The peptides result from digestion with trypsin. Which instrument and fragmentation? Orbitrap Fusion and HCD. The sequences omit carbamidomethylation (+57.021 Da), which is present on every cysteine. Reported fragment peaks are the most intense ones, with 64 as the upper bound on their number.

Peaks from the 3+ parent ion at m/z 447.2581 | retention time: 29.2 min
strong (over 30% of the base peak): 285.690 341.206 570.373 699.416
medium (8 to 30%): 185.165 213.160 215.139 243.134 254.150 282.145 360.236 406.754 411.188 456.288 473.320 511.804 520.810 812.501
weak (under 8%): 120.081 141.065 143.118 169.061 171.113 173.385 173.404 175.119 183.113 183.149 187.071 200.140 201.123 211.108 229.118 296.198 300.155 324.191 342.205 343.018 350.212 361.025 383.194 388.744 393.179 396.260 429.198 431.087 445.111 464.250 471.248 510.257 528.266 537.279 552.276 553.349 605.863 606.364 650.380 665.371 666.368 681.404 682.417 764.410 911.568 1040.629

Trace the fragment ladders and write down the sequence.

The neutral mass calculated from the precursor m/z 447.2581 and charge 3+ is 1338.752 Da.

y series, C-terminal end first, starting from the mass of water plus a proton (19.018):
y1 175.119: +156.101 = R
y3 360.236: +185.117 = a gap (could be G + K, in either order)
y4 473.320: +113.084 = L/I
y5 570.373: +97.053 = P
y6 699.416: +129.043 = E
y7 812.501: +113.085 = L/I
y8 911.568: +99.067 = V
MH+ - last y ion: 428.19 = residues left unassigned

Reading the b ions from the N-terminus, with a proton (1.007) as the start:
b 187.071: +186.064 = a gap (could be W, or A + D, or E + G, in either order)
b 300.155: +113.084 = L/I
b 429.198: +129.043 = E
b 528.266: +99.068 = V

Reading, N- to C-terminus: {186.064}LEVLEPL{185.117}R (unresolved stretches are given as masses). Any L could be I.

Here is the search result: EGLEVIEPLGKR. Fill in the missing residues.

- EG: calculated 186.064, observed 186.064
- GK: calculated 185.116, observed 185.117
The whole peptide comes to 1338.751 Da, against 1338.752 measured.

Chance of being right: 99%
Fragment annotation:
- y5, 570.373
- y6, 699.416
- y5++, 285.690
- y6-H2O++, 341.206
- internal-LE, 243.134
- y9-H2O++, 511.804
- y8++, 456.288
- y7, 812.501
- y7++, 406.754
- internal-LE-CO, 215.139
- b4-H2O, 411.188
- internal-VI-CO, 185.165
- y9++, 520.810
- b3-H2O, 282.145
- y3, 360.236
- internal-VI, 213.160
- y4, 473.320
- internal-LEV, 342.205
- internal-EV-CO, 201.123
- internal-EV, 229.118
- y1, 175.119
- b2-H2O, 169.061
- b2, 187.071
- y6++, 350.212
- internal-GL-CO, 143.118
- internal-LEV-H2O, 324.191
- y6-H2O, 681.404
- y8, 911.568
- b3, 300.155
- b5-H2O, 510.257
- y5-NH3, 553.349
- internal-GL, 171.113
- b5, 528.266
- b4, 429.198
- internal-EV-H2O, 211.108
- internal-PLGK, 396.260
- y11++ isotope, 606.364
- internal-EVIE, 471.248
- y11++, 605.863